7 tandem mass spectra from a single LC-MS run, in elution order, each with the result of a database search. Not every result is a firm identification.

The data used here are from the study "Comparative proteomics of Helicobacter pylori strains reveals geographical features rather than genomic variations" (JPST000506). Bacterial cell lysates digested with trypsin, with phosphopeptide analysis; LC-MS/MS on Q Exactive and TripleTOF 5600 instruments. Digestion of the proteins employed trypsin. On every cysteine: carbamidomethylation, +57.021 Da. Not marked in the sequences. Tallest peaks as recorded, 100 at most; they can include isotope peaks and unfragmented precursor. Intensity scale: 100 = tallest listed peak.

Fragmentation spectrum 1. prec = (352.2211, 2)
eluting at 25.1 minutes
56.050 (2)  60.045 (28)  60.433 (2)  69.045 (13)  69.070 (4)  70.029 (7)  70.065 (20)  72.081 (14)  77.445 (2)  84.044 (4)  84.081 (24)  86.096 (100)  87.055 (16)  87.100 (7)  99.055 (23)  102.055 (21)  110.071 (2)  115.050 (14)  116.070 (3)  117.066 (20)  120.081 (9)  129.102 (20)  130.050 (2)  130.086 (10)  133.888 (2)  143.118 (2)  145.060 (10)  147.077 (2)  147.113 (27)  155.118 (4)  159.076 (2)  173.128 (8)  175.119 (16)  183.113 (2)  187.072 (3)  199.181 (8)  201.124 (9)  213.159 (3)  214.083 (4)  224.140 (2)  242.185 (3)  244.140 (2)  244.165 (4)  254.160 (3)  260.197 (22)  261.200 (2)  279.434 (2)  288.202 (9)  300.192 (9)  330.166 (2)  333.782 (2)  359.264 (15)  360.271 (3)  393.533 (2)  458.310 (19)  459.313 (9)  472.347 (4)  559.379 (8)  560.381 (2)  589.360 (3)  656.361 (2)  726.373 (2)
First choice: GSSLVLK
Reliability: 85%
Peak labels:
- y1, 147.11
- y2, 260.20
- y3, 359.26
- y4, 472.35
- y5, 559.38
- b2, 145.06
- y1-H2O, 129.10
- y1-NH3, 130.09
- y2-H2O, 242.19
- b3-H2O, 214.08
- a2, 117.07
- int(SL-CO), 173.13
- int(SL-H2O), 183.11
- int(SL), 201.12
- int(LV), 213.16
- int(SLV), 300.19
- S immonium, 60.05
- V immonium, 72.08
- K-NH3 immonium, 84.08
- L/I immonium, 86.10
- L/I immonium isotope, 87.10
- y2 isotope, 261.20
- y3 isotope, 360.27
- y5 isotope, 560.38

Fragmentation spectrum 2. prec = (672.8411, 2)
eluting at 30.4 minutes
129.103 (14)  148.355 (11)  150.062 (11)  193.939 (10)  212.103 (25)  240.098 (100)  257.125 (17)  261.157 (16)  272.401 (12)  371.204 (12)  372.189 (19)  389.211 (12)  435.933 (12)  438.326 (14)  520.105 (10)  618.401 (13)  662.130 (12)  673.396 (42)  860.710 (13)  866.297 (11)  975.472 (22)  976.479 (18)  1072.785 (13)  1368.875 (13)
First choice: unassigned

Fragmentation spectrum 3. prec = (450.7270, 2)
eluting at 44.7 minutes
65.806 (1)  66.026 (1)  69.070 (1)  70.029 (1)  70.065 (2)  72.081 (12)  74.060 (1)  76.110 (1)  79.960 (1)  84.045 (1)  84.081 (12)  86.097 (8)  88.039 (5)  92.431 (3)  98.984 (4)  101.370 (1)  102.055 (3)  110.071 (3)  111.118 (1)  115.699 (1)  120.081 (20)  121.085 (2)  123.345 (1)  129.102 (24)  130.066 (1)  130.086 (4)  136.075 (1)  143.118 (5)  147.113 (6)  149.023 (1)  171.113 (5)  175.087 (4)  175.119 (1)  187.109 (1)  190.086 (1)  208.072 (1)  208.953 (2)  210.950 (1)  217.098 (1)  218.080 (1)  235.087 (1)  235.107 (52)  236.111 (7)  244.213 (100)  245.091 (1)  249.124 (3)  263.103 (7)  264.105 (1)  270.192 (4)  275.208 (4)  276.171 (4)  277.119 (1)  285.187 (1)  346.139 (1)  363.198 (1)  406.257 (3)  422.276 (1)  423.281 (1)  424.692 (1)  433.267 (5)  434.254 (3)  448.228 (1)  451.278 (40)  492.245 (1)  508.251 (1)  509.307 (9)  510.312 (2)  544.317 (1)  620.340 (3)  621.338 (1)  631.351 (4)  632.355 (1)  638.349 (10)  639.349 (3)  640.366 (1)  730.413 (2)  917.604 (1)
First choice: DFESFKK
Reliability: 90%
Peak labels:
- y1, 147.11
- y2, 275.21
- y3, 422.28
- y4, 509.31
- y5, 638.35
- b2, 263.10
- y1-H2O, 129.10
- y1-NH3, 130.09
- y5-H2O, 620.34
- b2-H2O, 245.09
- a1, 88.04
- a2, 235.11
- int(ESFK), 492.25
- E-H2O immonium, 84.05
- K-NH3 immonium, 84.08
- E immonium, 102.06
- F immonium, 120.08
- F immonium isotope, 121.09
- a2 isotope, 236.11
- b2 isotope, 264.11
- y4 isotope, 510.31
- y5-H2O isotope, 621.34
- y5 isotope, 639.35

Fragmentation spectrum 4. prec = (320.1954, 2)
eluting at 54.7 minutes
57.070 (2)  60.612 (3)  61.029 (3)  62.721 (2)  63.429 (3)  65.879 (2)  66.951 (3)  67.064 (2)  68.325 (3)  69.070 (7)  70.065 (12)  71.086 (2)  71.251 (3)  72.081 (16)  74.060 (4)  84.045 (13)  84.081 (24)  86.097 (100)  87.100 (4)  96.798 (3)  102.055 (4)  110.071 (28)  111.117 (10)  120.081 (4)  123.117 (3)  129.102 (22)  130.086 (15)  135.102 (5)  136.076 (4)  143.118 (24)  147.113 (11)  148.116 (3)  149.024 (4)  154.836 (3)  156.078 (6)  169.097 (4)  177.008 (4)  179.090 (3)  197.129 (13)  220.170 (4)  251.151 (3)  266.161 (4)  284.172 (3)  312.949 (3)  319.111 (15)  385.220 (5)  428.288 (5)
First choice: no peptide assigned

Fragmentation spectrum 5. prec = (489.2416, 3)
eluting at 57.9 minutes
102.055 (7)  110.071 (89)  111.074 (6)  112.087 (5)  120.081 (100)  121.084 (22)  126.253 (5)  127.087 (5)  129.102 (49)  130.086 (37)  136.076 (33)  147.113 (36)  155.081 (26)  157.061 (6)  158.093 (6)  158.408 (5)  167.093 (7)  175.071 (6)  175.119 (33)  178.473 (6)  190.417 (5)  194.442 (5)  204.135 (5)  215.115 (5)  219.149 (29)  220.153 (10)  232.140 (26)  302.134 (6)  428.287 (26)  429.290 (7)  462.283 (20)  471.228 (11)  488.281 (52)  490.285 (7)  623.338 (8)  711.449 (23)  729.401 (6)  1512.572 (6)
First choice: none found

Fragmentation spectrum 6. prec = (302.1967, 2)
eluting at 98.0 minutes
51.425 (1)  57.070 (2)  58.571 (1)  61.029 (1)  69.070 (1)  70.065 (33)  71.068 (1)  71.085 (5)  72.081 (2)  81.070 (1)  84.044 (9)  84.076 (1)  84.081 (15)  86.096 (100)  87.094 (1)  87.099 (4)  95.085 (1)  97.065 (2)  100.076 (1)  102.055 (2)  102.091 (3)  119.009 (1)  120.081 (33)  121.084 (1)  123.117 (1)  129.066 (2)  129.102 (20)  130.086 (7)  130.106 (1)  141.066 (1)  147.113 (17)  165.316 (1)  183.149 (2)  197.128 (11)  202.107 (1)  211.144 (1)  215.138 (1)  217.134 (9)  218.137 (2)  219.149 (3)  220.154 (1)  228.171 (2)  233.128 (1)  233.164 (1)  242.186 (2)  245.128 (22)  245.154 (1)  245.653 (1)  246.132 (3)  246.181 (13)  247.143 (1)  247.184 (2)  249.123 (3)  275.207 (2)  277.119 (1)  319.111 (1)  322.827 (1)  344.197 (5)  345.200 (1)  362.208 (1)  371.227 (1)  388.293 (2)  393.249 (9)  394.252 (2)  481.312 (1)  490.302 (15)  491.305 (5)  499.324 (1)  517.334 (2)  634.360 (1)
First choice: unidentified

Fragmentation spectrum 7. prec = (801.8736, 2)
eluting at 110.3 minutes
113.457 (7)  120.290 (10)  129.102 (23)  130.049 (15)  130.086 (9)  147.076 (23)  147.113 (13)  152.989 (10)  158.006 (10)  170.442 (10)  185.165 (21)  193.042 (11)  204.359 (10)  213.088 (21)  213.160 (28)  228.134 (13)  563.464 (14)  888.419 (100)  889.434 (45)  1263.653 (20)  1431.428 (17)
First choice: no confident match